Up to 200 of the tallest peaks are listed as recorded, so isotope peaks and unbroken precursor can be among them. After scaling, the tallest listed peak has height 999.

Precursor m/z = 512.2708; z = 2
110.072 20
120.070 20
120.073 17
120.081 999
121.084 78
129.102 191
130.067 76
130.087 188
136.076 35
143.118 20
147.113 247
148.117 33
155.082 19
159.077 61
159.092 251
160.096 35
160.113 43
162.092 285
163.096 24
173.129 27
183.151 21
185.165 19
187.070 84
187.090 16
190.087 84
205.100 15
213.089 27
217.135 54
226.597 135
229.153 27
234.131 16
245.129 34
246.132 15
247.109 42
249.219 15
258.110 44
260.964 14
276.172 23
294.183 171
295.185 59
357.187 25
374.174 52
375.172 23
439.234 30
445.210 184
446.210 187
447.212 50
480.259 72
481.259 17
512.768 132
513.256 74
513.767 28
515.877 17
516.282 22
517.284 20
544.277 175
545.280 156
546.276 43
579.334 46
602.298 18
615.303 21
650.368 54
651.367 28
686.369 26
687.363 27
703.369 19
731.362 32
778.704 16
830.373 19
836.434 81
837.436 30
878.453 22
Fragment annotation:
147.113 → y1 +K
294.183 → y2 +F
480.259 → y3 +W
650.368 → y5 +GI
374.174 → b3 +[Gln->pyro-Glu]-QYV
544.277 → b5 +GI
129.102 → y1-18
130.087 → y1-17
276.172 → y2-18
247.109 → a2
516.282 → a5
120.081 → Imm-F
136.076 → Imm-Y
159.092 → Imm-W
121.084 → Imm-F iso1
148.117 → y1 iso1
160.096 → Imm-W iso1
295.185 → y2 iso1
481.259 → y3 iso1
651.367 → y5 iso1
Interpretation: [Gln->pyro-Glu]-QYVGIWFK [good, 90%]
Modifications: cyclisation to pyroglutamate on the N-terminus
Formula: C53H70N10O11
Theoretical neutral mass: 1022.5226 Da
Error: +4.4 ppm
Cleavages seen: 4 of 7
Order taken from the database: Q1-V3, G4-I5

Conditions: The sample analysed here came from Arabidopsis thaliana. The study asks how state transitions affect thylakoid protein turnover in Arabidopsis. In vivo 15N labelling was used to measure turnover rates in wild type Col-0 and in stn7-1 and tap38-1 knockout mutants, which are locked in State I and State II respectively. Only two wild-type runs, at labelling time points T0 and T1, are present here. Sample details: strain: Col-0; genotype: wild type; treatment: 15N metabolic labelling. The proteins underwent trypsin digestion. Acquisition: HCD on Orbitrap Exploris 240.